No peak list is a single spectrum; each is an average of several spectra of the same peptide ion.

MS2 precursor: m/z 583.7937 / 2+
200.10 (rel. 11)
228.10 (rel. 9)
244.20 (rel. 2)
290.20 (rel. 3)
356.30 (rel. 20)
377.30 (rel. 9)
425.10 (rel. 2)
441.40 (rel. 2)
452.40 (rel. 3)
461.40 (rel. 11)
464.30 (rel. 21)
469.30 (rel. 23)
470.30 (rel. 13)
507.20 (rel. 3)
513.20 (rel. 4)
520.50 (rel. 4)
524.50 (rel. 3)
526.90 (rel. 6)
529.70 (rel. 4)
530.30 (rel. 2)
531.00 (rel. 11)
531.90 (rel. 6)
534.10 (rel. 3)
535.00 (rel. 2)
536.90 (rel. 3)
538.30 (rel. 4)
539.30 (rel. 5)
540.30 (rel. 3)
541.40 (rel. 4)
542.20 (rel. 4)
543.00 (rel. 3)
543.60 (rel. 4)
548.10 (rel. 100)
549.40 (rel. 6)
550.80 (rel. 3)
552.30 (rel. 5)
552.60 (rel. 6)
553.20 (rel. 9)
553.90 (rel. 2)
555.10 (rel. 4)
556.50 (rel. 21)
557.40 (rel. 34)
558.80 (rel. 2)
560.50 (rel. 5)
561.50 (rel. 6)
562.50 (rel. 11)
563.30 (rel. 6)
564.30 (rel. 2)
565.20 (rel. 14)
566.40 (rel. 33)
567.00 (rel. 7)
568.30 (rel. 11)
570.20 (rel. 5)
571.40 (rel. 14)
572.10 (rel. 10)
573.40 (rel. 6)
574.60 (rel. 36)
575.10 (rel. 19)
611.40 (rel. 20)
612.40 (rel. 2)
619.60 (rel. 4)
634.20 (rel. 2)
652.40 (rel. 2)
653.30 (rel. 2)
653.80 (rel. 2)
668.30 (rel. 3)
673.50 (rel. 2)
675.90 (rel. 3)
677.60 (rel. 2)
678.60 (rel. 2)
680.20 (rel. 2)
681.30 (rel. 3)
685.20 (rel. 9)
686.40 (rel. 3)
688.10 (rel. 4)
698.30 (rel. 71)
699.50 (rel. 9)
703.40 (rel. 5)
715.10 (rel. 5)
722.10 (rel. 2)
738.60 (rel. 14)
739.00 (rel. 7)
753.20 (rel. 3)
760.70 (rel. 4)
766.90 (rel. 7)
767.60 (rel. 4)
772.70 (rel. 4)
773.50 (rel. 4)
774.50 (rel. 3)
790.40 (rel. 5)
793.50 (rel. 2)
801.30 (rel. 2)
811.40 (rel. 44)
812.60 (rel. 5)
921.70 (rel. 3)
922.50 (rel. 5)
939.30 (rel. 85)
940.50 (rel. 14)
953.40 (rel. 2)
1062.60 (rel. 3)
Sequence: NIQISFSSDR
Estimated confidence: 0.99
Elemental formula: C49H79N15O18
Explained intensity: 44%
Organism: Schizosaccharomyces pombe
Annotated peaks:
939.30,y8
698.30,y6
811.40,y7
574.60,p-H2O(2+)
469.30,b4
464.30,y4
556.50,b5
356.30,b3
611.40,y5
200.10,a2
461.40,y8-H2O(2+)
228.10,b2
377.30,y3
703.40,b6
539.30,b5-NH3
790.40,b7
922.50,y8-NH3
812.60,y7 iso1
538.30,b5-H2O
452.40,b4-NH3
681.30,y6-NH3
290.20,y2
540.30,b5-NH3 iso1
612.40,y5 iso1
793.50,y7-H2O
441.40,a4

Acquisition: The sample is from Schizosaccharomyces pombe. The spectra were recorded with CID fragmentation. Fragments were measured at unit resolution, so match them within 0.5 m/z.